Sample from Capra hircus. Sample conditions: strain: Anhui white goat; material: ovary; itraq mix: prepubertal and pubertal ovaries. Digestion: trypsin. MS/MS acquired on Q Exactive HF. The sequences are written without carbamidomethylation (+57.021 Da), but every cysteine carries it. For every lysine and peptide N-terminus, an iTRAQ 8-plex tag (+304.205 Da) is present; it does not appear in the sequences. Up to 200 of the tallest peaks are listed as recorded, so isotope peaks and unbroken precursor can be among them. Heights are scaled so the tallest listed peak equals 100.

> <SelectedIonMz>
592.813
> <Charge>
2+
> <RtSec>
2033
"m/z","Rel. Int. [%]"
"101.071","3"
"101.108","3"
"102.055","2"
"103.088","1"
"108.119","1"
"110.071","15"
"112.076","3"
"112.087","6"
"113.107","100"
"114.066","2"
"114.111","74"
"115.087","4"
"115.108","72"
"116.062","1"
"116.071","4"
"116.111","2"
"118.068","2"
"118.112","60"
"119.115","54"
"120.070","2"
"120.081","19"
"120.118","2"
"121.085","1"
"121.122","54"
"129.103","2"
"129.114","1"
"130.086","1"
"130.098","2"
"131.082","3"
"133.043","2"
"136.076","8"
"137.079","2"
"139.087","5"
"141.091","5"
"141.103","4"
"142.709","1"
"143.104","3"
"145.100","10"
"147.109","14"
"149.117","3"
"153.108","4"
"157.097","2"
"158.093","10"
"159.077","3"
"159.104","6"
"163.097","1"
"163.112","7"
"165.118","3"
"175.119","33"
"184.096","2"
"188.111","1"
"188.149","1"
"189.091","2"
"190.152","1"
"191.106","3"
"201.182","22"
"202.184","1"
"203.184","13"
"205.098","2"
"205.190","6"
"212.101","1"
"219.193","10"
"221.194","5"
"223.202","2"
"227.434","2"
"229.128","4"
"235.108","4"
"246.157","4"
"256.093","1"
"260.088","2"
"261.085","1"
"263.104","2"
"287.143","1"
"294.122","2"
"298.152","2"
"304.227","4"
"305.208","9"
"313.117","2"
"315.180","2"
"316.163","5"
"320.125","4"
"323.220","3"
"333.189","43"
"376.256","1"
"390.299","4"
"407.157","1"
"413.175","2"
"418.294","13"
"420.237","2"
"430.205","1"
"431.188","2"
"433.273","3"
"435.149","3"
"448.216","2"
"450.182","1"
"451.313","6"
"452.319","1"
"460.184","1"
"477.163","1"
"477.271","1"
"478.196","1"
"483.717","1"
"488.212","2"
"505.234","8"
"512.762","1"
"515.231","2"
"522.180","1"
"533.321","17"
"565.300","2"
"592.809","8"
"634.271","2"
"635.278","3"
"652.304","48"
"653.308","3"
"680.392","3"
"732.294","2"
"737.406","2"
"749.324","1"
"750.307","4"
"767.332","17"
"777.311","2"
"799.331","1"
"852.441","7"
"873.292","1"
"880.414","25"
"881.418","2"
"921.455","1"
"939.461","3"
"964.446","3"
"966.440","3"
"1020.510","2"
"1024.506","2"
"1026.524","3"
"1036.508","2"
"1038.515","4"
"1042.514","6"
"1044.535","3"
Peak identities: 175.119 y1 +R, 246.157 y2 +A, 333.189 y3 +S, 448.216 y4 +D, 505.234 y5 +G, 652.304 y6 +F, 767.332 y7 +D, 418.294 b1 +I, 533.321 b2 +D, 680.392 b3 +F, 737.406 b4 +G, 852.441 b5 +D, 939.461 b6 +S, 158.093 y1-17, 229.128 y2-17, 315.180 y3-18, 316.163 y3-17, 430.205 y4-18, 431.188 y4-17, 488.212 y5-17, 635.278 y6-17, 749.324 y7-18, 750.307 y7-17, 921.455 b6-18, 390.299 a1, 131.082 internal SA-28, 159.077 internal SA, 205.098 internal FG, 235.108 internal DF-28, 260.088 internal GDS, 263.104 internal DF, 320.125 internal DFG, 407.157 internal FGDS, 435.149 internal DFGD, 112.087 imm R-17, 129.114 imm R, 113.107 reporter ion, 114.111 reporter ion, 115.108 reporter ion, 116.111 reporter ion, 118.112 reporter ion, 119.115 reporter ion, 120.118 reporter ion, 121.122 reporter ion, 653.308 y6 iso1
Proposed peptide: IDFGDSAR
ID confidence: firm, 99%
Alternatives: -
PTMs: only the fixed ones | Bonds covered: 7 of 7